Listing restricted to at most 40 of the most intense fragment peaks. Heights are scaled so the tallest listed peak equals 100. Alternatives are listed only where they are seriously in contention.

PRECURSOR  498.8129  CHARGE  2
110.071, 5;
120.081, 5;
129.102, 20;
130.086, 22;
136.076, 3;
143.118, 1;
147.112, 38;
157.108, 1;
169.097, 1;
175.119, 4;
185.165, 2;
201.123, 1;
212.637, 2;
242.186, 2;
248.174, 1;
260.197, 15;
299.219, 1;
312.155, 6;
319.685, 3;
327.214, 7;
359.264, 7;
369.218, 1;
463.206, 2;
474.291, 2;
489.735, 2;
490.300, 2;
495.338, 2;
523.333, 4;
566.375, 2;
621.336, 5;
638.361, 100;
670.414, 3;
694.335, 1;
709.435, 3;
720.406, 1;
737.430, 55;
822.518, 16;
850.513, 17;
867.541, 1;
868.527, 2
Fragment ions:
- 129.102: y_1-H2O
- 130.086: y_1-NH3
- 147.112: y_1
- 212.637: b_4++
- 242.186: y_2-H2O
- 260.197: y_2
- 299.219: a_3
- 312.155: internal PVD
- 319.685: b_6++
- 327.214: b_3
- 359.264: y_3
- 369.218: b_7++
- 474.291: y_4
- 490.300: p-NH3++
- 495.338: a_5
- 523.333: b_5
- 621.336: b_6-NH3
- 638.361: b_6
- 670.414: y_6
- 709.435: a_7
- 720.406: b_7-NH3
- 737.430: b_7
- 822.518: a_8
- 850.513: b_8
Peptide: RAVPVDVIK
Assignment confidence: 99%
Modified residues: none
Backbone bonds with an ion: 6 of 8
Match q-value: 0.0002
Measured neutral mass: 995.611 Da
Specificity: one end was not made by the enzyme
Order not fixed by the main ion series: R1-V3

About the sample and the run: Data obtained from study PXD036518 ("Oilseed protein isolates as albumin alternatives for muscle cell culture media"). The study tests bulk oilseed protein isolates from rapeseed, cottonseed and soybean as cheap replacements for recombinant albumin in serum-free media for bovine muscle stem cells. The isolates were characterized by shotgun proteomics to relate their protein composition to their function in culture. Conditions of this sample: organism: Brassica napus; material: rapeseed protein isolate; extract: alkaline extraction, acid precipitation, soluble at pH 7.2, ultrafiltration 3 kDa. The protease here was trypsin. Acquisition: HCD on Orbitrap Exploris 480.